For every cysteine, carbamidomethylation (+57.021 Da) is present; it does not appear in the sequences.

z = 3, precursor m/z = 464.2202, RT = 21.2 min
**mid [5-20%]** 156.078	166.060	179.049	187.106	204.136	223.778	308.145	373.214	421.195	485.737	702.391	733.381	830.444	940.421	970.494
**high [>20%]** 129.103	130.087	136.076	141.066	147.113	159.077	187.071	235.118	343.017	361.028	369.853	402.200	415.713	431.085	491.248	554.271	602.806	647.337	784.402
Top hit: ADPHWHGVSEAGK
Confidence: 0.99
PTMs: none
Formula: C61H87N19O19
Cleavages seen: 8 of 12
From protein: Dipeptidase (AO090023000428, Q2UHJ0)
Position in protein: 174-186
Species: Aspergillus oryzae
Measured neutral mass: 1389.639 Da
Stretches of unproven order: A1-D2, G7-V8, S9-A11
Peak assignments: y1 = 147.113; y2 = 204.136; y5 = 491.248; y7 = 647.337; y8 = 784.402; y9 2+ = 485.737; y10 2+ = 554.271; y10 3+ = 369.853; y11 3+ = 402.200; b2 = 187.071; y1-H2O = 129.103; y1-NH3 = 130.087; y2-NH3 = 187.106; a2 = 159.077

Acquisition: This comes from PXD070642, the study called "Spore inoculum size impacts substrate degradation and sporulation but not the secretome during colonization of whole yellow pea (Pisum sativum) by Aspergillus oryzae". Species in the dataset: Lathyrus oleraceus and Aspergillus oryzae RIB40. Experimental condition: material: aqueous extract of colonized pea; time: 7 days; medium: whole yellow pea (solid-state fermentation). Protease: trypsin. Analysis was carried out on Orbitrap Exploris 480.